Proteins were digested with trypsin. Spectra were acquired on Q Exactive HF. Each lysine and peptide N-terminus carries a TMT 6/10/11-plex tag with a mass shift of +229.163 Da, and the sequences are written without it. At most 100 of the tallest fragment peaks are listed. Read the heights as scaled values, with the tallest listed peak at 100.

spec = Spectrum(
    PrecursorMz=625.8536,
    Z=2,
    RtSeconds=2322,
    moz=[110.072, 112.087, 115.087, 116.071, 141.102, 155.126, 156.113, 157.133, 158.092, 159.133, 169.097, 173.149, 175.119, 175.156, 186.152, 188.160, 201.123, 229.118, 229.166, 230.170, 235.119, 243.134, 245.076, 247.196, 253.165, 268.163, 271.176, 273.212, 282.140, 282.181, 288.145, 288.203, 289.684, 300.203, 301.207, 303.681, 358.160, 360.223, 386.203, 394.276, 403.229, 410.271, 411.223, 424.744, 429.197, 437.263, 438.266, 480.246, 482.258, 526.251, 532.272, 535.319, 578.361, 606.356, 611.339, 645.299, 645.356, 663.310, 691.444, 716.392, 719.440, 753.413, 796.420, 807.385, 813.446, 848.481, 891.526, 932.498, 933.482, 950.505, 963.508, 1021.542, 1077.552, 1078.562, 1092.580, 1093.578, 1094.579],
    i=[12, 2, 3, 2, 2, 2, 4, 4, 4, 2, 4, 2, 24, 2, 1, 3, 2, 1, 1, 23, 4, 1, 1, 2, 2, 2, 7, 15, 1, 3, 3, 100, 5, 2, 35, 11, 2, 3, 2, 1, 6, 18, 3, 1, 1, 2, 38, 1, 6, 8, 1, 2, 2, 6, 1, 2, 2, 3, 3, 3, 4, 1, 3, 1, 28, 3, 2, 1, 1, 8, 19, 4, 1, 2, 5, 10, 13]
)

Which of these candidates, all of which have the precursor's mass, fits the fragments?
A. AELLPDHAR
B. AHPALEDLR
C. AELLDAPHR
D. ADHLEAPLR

Choice B (AHPALEDLR).

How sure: firm
Peak identities:
mz,ion
175.119,y1
288.203,y2
403.229,y3
532.272,y4
645.356,y5
716.392,y6
813.446,y7
950.505,y8
301.207,b1
438.266,b2
535.319,b3
606.356,b4
303.681,b4^2
719.440,b5
360.223,b5^2
848.481,b6
424.744,b6^2
963.508,b7
482.258,b7^2
158.092,y1-17
271.176,y2-17
386.203,y3-17
796.420,y7-17
932.498,y8-18
933.482,y8-17
273.212,a1
410.271,a2
578.361,a4
691.444,a5
141.102,int. PA-28
169.097,int. PA
201.123,int. DL-28
229.118,int. DL
235.119,int. HP
243.134,int. LE
245.076,int. ED
282.181,int. PAL
358.160,int. LED
411.223,int. PALE
429.197,int. ALED
526.251,int. PALED
110.072,H immonium
112.087,R-17 immonium
230.170,intact tag